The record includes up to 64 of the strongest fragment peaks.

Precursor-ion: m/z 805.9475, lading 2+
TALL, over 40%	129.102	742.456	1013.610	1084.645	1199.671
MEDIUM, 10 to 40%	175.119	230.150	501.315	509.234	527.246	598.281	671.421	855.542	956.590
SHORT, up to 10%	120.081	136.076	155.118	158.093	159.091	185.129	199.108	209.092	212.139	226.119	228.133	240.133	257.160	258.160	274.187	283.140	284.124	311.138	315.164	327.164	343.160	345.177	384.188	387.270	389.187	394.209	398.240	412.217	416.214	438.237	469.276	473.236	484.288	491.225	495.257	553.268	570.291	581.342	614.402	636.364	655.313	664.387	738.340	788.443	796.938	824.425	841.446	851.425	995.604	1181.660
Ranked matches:
1. [Gln->pyro-Glu]-QATKDAGTIAGLNIVR - 0.99
Modifications: cyclisation to pyroglutamate on the N-terminus
Elemental formula: C69H119N21O23
Explained intensity: 75%
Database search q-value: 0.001
Source protein: Endoplasmic reticulum chaperone BIP (PF3D7_0917900, Q8I2X4)
Residues: 180-195
Species: Plasmodium falciparum
Precursor neutral mass: 1609.880 Da
Stretches of unproven order: Q1-T3
Assignments: y1-NH3+ (158.09), y1+ (175.12), int IA (185.13), int TK-H2O (212.14), int LN (228.13), int TK (230.15), y2-NH3+ (257.16), y2+ (274.19), b3+ (284.12), int KDA (315.16), int TKD-H2O (327.16), int TKD (345.18), y3+ (387.27), b4-H2O+ (394.21), int GLNI (398.24), b4+ (412.22), int ATKD (416.21), y4-NH3+ (484.29), y4+ (501.32), b5-H2O+ (509.23), b5+ (527.25), a6+ (570.29), b6+ (598.28), y5+ (614.40), b7+ (655.31), y13++ (664.39), y6+ (671.42), b8-H2O+ (738.34), y7+ (742.46), precursor-H2O++ (796.94), b9-H2O+ (851.43), y8+ (855.54), y9+ (956.59), y10-H2O+ (995.60), y10+ (1013.61), y11+ (1084.65), y12-H2O+ (1181.66), y12+ (1199.67)

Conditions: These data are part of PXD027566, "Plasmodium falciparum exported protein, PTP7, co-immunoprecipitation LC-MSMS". Source species: Plasmodium falciparum 3D7. Recorded for this sample: material: infected red blood cells, mid-trophozoite stage; genotype: PTP7-GFP endogenous tag; treatment: GFP-Trap pull-down of PTP7-GFP; time: mid-trophozoite stage; medium: RPMI 1640 with human serum and AlbuMAX II, human red blood cells; extract: co-immunoprecipitation eluate (GFP-Trap). The peptides result from digestion with trypsin. Instrument of acquisition: Q Exactive HF.